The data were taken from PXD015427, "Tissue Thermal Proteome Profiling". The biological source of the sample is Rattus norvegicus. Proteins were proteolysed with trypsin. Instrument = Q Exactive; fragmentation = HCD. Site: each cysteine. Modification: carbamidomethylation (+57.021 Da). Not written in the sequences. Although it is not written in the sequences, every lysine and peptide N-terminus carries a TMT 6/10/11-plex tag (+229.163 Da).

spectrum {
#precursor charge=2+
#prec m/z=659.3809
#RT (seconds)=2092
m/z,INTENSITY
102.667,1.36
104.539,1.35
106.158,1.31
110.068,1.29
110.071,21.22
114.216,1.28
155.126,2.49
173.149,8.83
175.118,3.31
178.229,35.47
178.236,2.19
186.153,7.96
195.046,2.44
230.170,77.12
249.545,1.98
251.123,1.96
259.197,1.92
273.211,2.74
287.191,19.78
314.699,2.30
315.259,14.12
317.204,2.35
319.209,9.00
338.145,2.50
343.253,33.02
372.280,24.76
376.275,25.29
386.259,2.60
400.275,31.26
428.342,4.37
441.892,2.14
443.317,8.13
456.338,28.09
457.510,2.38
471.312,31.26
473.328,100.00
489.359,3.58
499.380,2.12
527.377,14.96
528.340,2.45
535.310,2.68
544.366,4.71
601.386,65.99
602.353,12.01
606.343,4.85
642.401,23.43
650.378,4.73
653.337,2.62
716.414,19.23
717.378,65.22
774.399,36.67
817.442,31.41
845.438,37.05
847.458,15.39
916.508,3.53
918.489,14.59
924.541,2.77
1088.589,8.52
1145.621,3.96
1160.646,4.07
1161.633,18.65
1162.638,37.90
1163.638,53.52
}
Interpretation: GLAMDGAPK (near certain)
Mass error: -4.2 ppm
Matched intensity: 62%
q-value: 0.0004
Order not shown by the fragments: none
Peak assignments: {"376.275": "y1", "473.328": "y2", "544.366": "y3", "601.386": "y4", "716.414": "y5", "847.458": "y6", "918.489": "y7", "287.191": "b1", "400.275": "b2", "471.312": "b3", "602.353": "b4", "717.378": "b5", "774.399": "b6", "845.438": "b7", "259.197": "a1", "372.280": "a2", "443.317": "a3", "817.442": "a7", "650.378": "p-H2O++", "230.170": "tag ion"}